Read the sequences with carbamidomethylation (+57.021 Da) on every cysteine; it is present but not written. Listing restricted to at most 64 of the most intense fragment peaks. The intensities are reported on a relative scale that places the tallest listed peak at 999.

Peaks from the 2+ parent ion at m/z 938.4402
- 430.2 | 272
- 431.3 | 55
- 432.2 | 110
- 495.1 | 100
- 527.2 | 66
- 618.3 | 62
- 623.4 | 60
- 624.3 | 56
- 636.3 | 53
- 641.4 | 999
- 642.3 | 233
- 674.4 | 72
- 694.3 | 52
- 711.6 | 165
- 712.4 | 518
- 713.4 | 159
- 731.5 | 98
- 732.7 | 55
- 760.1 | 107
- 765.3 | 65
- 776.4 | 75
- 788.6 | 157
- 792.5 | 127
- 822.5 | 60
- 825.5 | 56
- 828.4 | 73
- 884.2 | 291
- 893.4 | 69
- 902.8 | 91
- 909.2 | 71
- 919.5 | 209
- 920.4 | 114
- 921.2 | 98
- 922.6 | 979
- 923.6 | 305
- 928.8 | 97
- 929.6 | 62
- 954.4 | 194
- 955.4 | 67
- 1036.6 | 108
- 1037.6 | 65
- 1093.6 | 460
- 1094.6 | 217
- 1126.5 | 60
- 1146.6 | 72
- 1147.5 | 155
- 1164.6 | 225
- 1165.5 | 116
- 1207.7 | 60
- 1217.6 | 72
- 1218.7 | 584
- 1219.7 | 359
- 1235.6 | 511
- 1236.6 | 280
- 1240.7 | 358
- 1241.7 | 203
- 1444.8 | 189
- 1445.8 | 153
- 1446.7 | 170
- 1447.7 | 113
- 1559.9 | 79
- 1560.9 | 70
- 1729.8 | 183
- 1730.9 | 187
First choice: [+27.9949]-CKDGFFGNPLAPNPADK 85%
Modifications: formylation on the N-terminus
Elemental formula: C83H122N22O26S
Precursor mass error: +2.0 ppm
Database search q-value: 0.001
Residues the ladder does not order: C1-K2, G4-F5, P12-N13, P14-D16
Ion assignments: {"430.2": "y4", "641.4": "y6", "712.4": "y7", "825.5": "y8", "922.6": "y9", "1036.6": "y10", "1093.6": "y11", "1240.7": "y12", "1444.8": "y14", "1559.9": "y15", "432.2": "b3", "636.3": "b5", "954.4": "b8", "1164.6": "b10", "1235.6": "b11", "1446.7": "b13", "1729.8": "b16", "527.2": "y5-17", "623.4": "y6-18", "618.3": "b5-18", "765.3": "b6-18", "822.5": "b7-18", "1146.6": "b10-18", "1147.5": "b10-17", "1217.6": "b11-18", "1207.7": "a11", "431.3": "y4 iso1", "642.3": "y6 iso1", "713.4": "y7 iso1", "923.6": "y9 iso1", "955.4": "b8 iso1", "1037.6": "y10 iso1", "1094.6": "y11 iso1", "1165.5": "b10 iso1", "1236.6": "b11 iso1", "1241.7": "y12 iso1", "1445.8": "y14 iso1", "1447.7": "b13 iso1", "1560.9": "y15 iso1", "1730.9": "b16 iso1"}

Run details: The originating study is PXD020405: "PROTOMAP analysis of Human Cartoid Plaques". The sample was obtained from Homo sapiens. 100 µg protein extract separated on 10% SDS-PAGE; each lane cut into 22 bands, in-gel trypsin digestion; label-free LC-MS/MS on LTQ or LTQ Orbitrap Velos. Sample conditions: material: carotid atherosclerotic plaque tissue; clinical group: carotid atherosclerosis; method: SDS-PAGE in-gel tryptic digest, label-free LC-MS/MS; fraction: gel band 1. Proteins were subjected to digestion with trypsin. MS/MS fragmentation: CID. Fragment tolerance: 0.5 m/z.